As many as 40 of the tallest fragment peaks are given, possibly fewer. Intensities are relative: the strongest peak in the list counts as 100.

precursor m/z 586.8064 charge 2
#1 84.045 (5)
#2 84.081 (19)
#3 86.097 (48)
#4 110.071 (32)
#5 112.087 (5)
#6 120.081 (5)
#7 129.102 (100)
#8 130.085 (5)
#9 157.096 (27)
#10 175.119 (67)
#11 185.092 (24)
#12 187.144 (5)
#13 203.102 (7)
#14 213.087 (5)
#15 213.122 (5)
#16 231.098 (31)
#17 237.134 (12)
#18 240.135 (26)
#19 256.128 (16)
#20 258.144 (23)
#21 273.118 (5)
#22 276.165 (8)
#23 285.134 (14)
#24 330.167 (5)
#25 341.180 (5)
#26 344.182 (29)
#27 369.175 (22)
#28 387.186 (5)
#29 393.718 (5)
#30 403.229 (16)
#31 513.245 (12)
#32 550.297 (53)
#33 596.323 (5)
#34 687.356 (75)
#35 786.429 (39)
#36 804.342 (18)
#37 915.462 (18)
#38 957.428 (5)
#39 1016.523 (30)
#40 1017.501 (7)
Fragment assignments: 84.05 imm. E-H2O, 86.10 imm. L/I, 110.07 imm. H, 112.09 imm. R-NH3, 120.08 imm. F, 129.10 a2, 157.10 b2, 175.12 y1, 203.10 int TE-CO, 213.09 int TE-H2O, 231.10 int TE, 237.13 int VH, 240.14 b3-H2O, 258.14 b3, 273.12 y2-NH3, 285.13 int HF, 330.17 int VTE, 344.18 y5++, 369.18 b4-H2O, 387.19 b4, 393.72 y6++, 403.23 y3, 513.25 int EVHF, 550.30 y4, 687.36 y5, 786.43 y6, 915.46 y7, 1016.52 y8
Best hit: GVTEVHFLDR [99%]
Modifications: none
Theoretical neutral mass: 1171.5986 Da
Mass error: -0.3 ppm
Explained intensity: 86%
Bonds covered: 7 of 9
Protein match: DNA gyrase subunit B (gyrB, N0AYI5)
Protein positions: 681-690
Neutral mass: 1171.598 Da
Order taken from the database: G1-V2, L8-D9

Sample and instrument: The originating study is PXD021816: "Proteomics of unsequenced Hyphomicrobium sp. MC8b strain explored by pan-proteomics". The sample was taken from Hyphomicrobium sp. MC8b. Sample details: strain: MC8b; material: cells; medium: mineral minimal medium; time: exponential phase; genome: PRJEB40967. The enzyme used for digestion was trypsin. Measurements were performed with Q Exactive HF as the instrument.